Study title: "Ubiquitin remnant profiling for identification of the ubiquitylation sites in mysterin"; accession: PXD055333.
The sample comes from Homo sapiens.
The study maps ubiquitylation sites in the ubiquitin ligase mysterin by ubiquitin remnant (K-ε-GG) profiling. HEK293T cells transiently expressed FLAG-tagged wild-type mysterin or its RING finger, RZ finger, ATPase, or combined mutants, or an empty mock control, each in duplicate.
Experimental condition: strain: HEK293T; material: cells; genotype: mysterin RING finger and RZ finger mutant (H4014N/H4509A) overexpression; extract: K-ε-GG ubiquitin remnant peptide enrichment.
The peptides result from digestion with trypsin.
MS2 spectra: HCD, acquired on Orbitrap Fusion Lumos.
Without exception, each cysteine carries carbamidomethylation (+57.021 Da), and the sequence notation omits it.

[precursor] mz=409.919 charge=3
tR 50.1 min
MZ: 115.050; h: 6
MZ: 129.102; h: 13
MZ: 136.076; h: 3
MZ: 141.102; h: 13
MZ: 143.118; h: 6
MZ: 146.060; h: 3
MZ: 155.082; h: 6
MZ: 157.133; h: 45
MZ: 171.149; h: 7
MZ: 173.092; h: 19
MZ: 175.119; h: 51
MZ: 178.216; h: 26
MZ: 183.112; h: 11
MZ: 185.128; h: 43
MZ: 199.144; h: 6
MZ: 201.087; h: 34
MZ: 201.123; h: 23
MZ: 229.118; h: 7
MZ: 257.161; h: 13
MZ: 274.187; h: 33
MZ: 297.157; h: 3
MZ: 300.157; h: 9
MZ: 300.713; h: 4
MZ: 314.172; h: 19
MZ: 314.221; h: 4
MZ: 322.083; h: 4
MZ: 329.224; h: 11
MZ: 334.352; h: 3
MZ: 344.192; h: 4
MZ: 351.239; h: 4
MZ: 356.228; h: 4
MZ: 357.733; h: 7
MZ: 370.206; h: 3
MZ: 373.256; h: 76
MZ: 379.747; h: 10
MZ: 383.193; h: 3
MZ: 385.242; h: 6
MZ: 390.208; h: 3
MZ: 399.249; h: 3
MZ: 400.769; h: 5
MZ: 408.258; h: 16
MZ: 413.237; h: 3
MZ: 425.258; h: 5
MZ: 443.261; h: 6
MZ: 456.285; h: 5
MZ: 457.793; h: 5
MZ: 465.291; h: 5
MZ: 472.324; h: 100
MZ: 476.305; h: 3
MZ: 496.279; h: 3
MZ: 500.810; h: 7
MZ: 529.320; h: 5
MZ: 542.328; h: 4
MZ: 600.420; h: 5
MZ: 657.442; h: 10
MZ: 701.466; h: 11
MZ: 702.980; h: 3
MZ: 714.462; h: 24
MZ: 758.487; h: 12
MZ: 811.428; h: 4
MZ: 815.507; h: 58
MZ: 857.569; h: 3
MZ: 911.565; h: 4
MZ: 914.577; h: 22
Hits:
#1 LAEVTK[GG]VVVR - 0.99
Mods: a diglycine remnant of ubiquitin on K6
Formula: C54H98N16O16
Calculated monoisotopic mass: 1226.7347 Da
Intensity explained: 76%
Organism: Homo sapiens
Observed mass: 1226.735 Da
Annotated peaks: 157.133: a2, 171.149: internal VV-CO, 173.092: internal AE-CO, 175.119: y1, 183.112: internal VT-H2O, 185.128: b2, 199.144: internal VV, 201.087: internal AE, 201.123: internal VT, 229.118: internal EV, 257.161: y2-NH3, 274.187: y2, 300.157: internal AEV, 314.172: b3, 344.192: internal TK[GG], 356.228: y3-NH3, 357.733: y5++, 370.206: b6-NH3++, 373.256: y3, 385.242: a4, 399.249: y6-H2O++, 408.258: y6++, 413.237: b4, 443.261: internal VTK[GG], 457.793: y7++, 472.324: y4, 496.279: b5-H2O, 542.328: internal VTK[GG]V, 714.462: y5, 815.507: y6, 914.577: y7